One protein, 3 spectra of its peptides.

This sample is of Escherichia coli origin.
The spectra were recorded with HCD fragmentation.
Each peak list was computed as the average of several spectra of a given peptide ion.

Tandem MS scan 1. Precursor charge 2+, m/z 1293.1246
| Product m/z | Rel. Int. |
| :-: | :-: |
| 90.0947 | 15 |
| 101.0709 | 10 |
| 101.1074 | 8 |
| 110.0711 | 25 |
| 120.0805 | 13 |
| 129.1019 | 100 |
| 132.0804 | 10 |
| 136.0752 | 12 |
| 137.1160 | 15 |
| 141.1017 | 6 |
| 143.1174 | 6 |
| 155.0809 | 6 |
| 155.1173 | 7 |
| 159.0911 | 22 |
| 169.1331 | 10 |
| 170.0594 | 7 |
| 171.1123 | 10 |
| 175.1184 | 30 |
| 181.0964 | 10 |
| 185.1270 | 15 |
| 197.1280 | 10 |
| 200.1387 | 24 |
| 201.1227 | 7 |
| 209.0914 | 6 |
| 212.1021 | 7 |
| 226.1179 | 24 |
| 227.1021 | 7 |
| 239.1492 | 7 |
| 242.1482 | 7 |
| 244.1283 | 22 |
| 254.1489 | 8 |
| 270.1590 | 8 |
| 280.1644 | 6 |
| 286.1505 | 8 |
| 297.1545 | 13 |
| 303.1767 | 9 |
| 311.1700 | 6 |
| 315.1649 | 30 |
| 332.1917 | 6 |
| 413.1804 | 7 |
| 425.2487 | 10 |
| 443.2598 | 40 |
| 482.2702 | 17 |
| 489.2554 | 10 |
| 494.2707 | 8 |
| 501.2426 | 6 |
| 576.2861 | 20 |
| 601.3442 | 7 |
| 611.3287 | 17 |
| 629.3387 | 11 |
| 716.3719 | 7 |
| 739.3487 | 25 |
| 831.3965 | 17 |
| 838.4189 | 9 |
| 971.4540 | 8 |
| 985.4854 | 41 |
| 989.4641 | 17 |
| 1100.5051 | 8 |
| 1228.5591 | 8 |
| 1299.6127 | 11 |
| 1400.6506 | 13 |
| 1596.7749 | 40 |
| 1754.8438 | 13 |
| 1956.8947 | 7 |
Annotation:
mz,ion
175.1184,y1 +R
303.1767,y2 +Q
489.2554,y3 +W
576.2861,y4 +S
739.3487,y5 +Y
838.4189,y6 +V
985.4854,y7 +F
1100.5051,y8 +D
1228.5591,y9 +Q
1299.6127,y10 +A
1400.6506,y11 +T
1596.7749,y13 +PV
1754.8438,y15 +GT
1956.8947,y17 +SD
244.1283,b2 +KD
315.1649,b3 +A
443.2598,b4 +K
629.3387,b5 +W
716.3719,b6 +S
831.3965,b7 +D
989.4641,b9 +GT
286.1505,y2-NH3
226.1179,b2-H2O
227.1021,b2-NH3
297.1545,b3-H2O
425.2487,b4-H2O
611.3287,b5-H2O
971.4540,b9-H2O
101.1074,a1
601.3442,a5
169.1331,internal PV-CO
197.1280,internal PV
200.1387,internal AK
201.1227,internal VT
501.2426,internal DAKW
101.0709,Q immonium
120.0805,F immonium
136.0752,Y immonium
159.0911,W immonium
Call: KDAKWSDGTPVTAQDFVYSWQR 99%

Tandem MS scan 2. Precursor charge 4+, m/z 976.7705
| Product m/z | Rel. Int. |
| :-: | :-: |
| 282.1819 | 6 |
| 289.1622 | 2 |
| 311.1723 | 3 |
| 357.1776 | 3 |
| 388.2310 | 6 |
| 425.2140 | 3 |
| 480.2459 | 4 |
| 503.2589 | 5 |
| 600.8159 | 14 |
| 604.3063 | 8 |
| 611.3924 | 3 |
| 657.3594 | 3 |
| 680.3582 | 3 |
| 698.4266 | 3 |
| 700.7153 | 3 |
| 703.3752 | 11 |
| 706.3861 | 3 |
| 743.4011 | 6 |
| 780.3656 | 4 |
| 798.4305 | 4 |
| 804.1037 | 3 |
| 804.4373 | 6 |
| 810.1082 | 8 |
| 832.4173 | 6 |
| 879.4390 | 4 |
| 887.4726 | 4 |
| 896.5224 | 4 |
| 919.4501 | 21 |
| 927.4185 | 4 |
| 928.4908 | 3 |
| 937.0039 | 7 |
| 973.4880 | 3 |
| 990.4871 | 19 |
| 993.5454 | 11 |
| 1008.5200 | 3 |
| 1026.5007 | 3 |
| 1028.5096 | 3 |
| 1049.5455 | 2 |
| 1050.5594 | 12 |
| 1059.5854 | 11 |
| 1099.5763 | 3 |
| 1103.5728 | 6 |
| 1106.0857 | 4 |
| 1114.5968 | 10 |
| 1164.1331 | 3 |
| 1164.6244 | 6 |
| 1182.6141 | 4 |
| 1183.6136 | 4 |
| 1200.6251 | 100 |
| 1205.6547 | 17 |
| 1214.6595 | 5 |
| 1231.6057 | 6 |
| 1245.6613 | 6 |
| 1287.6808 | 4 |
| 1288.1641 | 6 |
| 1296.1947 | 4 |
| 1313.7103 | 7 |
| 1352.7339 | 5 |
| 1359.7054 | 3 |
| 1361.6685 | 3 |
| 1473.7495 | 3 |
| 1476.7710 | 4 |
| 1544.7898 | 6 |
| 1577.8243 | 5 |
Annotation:
mz,ion
289.1622,y2 +NR
388.2310,y3 +V
503.2589,y4 +D
604.3063,y5 +T
703.3752,y6 +V
832.4173,y7 +E
919.4501,y8 +S
990.4871,y9 +A
1103.5728,y10 +I
1200.6251,y11 +P
600.8159,y11²⁺
1313.7103,y12 +L
657.3594,y12²⁺
1476.7710,y13 +Y
1577.8243,y14 +T
611.3924,b5
698.4266,b6 +S
896.5224,b8 +PT
1059.5854,b9 +Y
1245.6613,b10 +W
1359.7054,b11 +N
680.3582,b11²⁺
1473.7495,b12 +N
1544.7898,b13 +A
887.4726,b15²⁺ +KT
937.0039,b16²⁺ +V
993.5454,b17²⁺ +I
1050.5594,b18²⁺ +N
700.7153,b18³⁺
1114.5968,b19²⁺ +Q
743.4011,b19³⁺
1164.1331,b20²⁺ +V
1214.6595,b21²⁺ +T
810.1082,b21³⁺
1296.1947,b22²⁺ +Y
1352.7339,b23²⁺ +L
1182.6141,y11-H2O
928.4908,b16-NH3²⁺
1106.0857,b19-NH3²⁺
1205.6547,b21-H2O²⁺
1287.6808,b22-NH3²⁺
282.1819,internal PIA
1164.6244,b20²⁺ M+1
1183.6136,y11-H2O M+1
1288.1641,b22-NH3²⁺ M+1
Call: IVLERSPTYWNNAKTVINQVTYLPIASEVTDVNR 99%

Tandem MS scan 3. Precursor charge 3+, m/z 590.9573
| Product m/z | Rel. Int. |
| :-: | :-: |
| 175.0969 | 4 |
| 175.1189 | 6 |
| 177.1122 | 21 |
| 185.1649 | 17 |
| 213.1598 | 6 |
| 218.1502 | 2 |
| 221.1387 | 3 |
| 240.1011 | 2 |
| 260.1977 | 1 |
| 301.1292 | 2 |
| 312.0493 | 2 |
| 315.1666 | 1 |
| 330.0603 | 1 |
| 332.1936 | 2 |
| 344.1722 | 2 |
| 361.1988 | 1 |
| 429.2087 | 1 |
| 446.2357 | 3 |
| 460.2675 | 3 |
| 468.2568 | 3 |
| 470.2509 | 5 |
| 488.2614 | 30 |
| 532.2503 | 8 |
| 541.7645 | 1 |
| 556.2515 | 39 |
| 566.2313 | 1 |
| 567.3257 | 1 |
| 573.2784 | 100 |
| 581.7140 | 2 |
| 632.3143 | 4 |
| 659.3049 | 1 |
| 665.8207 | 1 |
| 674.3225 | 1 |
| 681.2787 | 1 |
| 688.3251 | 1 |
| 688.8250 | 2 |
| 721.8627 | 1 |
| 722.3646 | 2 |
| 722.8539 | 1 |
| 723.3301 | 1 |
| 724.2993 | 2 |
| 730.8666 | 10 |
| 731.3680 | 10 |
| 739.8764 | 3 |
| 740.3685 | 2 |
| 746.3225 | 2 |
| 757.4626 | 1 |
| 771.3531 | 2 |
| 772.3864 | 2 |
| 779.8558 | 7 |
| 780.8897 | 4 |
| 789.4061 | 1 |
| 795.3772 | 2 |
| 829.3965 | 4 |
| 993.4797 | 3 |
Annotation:
mz,ion
218.1502,y2 +AK
332.1936,y3 +N
446.2357,y4 +N
632.3143,y5 +W
795.3772,y6 +Y
993.4797,y8 +PT
779.8558,y12²⁺
829.3965,y13²⁺ +V
213.1598,b2 +IV
315.1666,y3-NH3
429.2087,y4-NH3
674.3225,y11-H3PO4²⁺
730.8666,y12-H3PO4²⁺
185.1649,a2
731.3680,y12-H3PO4²⁺ M+1
Call: IVLERS[+79.9663]PTYWNNAK 90%; IVLERSPT[+79.9663]YWNNAK 10%

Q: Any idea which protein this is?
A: Periplasmic oligopeptide-binding protein OppA (oppA, P23843).

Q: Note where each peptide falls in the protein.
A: KDAKWSDGTPVTAQDFVYSWQR (104-125), IVLERSPTYWNNAK (228-241), IVLERSPTYWNNAKTVINQVTYLPIASEVTDVNR (228-261).

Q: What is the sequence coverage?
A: Coverage 10% (56/543 residues).